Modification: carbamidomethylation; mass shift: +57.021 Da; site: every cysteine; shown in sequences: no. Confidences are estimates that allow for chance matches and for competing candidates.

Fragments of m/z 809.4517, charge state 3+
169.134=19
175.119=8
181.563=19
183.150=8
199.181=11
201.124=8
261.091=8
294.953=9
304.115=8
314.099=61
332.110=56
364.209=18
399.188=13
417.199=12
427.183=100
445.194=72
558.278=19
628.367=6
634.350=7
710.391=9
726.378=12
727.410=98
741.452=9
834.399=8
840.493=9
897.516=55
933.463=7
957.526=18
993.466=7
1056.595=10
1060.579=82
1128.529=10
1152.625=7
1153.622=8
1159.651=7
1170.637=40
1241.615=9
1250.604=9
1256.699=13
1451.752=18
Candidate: LIGSSK(ac)LTDVNPVYGLPIENVR - leaning, 65%; (ac)-LIGSSKLTDVNPVYGLPIENVR - doubtful, 30%
Localization is not certain.
Source protein: Protein farnesyltransferase subunit beta (RAM1, P22007)
Protein positions: 396-417
Organism: Saccharomyces cerevisiae
Fragment assignments, taking the likeliest candidate:
- y1, 175.119
- y6, 727.410
- y6(2+), 364.209
- y7, 840.493
- y8, 897.516
- y9, 1060.579
- y10, 1159.651
- y11, 1256.699
- b6, 628.367
- b7, 741.452
- b9, 957.526
- b10, 1056.595
- b11, 1170.637
- b12(2+), 634.350
- y6-NH3, 710.391
- b11-H2O, 1152.625
- a2, 199.181
- b11-H2O M+1, 1153.622

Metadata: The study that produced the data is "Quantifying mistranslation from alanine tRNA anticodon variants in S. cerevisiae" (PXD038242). Organism(s): Saccharomyces cerevisiae. Experimental condition: material: cells; medium: medium lacking leucine and uracil. Proteolytic enzyme: trypsin. The fragmentation method was HCD, and the measurements were made on Orbitrap Eclipse.